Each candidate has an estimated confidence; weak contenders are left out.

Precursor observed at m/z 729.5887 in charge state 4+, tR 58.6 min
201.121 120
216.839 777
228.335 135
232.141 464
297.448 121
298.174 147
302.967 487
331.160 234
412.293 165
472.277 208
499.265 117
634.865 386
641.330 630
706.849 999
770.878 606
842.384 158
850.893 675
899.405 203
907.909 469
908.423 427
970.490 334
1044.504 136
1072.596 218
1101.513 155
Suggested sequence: GKLIEAEDNMNC(+57.02)QMSNITVTYRDGR (0.90)
Modifications: carbamidomethylation on C12; Monoisotopic mass: 2914.3372 Da; Cleavages seen: 8 of 24; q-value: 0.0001; Organism: Homo sapiens; Observed mass: 2914.326 Da; Residues whose order the peaks leave open: G1-I4, E5-N9, S15-D23, G24-R25
Ions assigned:
m/z 201.121: TV internal
m/z 232.141: y2
m/z 298.174: b6-NH3++
m/z 412.293: b4
m/z 641.330: y11++
m/z 706.849: y12++
m/z 770.878: y13++
m/z 842.384: y14-NH3++
m/z 850.893: y14++
m/z 899.405: y15-NH3++
m/z 907.909: y15++
m/z 970.490: b9
m/z 1101.513: b10

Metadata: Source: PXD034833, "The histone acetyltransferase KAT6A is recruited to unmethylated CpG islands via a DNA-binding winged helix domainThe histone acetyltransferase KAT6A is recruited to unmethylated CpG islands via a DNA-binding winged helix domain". Taxonomy: Homo sapiens. Affinity purification–mass spectrometry to identify interaction partners of the histone acetyltransferase KAT6A. FLAG-HA-tagged wild-type KAT6A, a winged helix WH1 KQ-AA DNA-binding mutant and a FLAG-HA-GFP control were stably expressed in HEK293 cells and immunoprecipitated, in biological triplicates. Sample conditions: strain: HEK293; material: cells; extract: FLAG immunoprecipitation. Proteolytic enzyme: trypsin. The instrument was Q Exactive HF, and the fragmentation method was HCD.